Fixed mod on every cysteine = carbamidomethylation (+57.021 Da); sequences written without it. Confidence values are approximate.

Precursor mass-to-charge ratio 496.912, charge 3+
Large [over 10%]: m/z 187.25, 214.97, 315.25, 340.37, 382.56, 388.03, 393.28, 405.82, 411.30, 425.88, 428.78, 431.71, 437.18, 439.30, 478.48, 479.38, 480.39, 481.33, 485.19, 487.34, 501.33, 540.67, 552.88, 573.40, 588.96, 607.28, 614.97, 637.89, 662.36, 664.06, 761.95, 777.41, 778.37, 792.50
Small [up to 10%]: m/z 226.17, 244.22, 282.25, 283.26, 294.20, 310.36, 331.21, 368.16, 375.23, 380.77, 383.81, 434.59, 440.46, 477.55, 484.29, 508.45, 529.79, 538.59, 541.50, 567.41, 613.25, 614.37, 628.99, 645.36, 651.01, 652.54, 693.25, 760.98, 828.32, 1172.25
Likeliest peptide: TLS(+79.97)RGS(+79.97)ILSVAPK (prob. 98%)
Backbone bonds with an ion: 4 of 12; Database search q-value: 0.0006; Neutral mass: 1487.714 Da; Order not fixed by the main ion series: T1-L2, S3-L8, S9-V10, P12-K13
Labelled peaks:
y11-H3PO4^2	588.96
y5	501.33
y11-H3PO4^3	393.28
y11^2	637.89
y11^3	425.88
b7-H3PO4	777.41
y3	315.25
a2	187.25
b2	214.97
y11-H2O^2	628.99
y5-NH3	484.29
y12-H3PO4^2	645.36
y2	244.22
y2-H2O	226.17

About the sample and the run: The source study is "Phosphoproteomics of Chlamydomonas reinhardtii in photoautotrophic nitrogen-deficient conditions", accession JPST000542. Phosphopeptide-enriched digests of Chlamydomonas cells analysed by LC-MS/MS on an LTQ Orbitrap. The sample: organism: Chlamydomonas reinhardtii; material: cells; genotype: wild type; medium: photoautotrophic, nitrogen-deficient, air with 5% CO2. Proteins were digested with trypsin. Spectra were acquired on LTQ Orbitrap. MS2 resolution: low (0.5 m/z tolerance).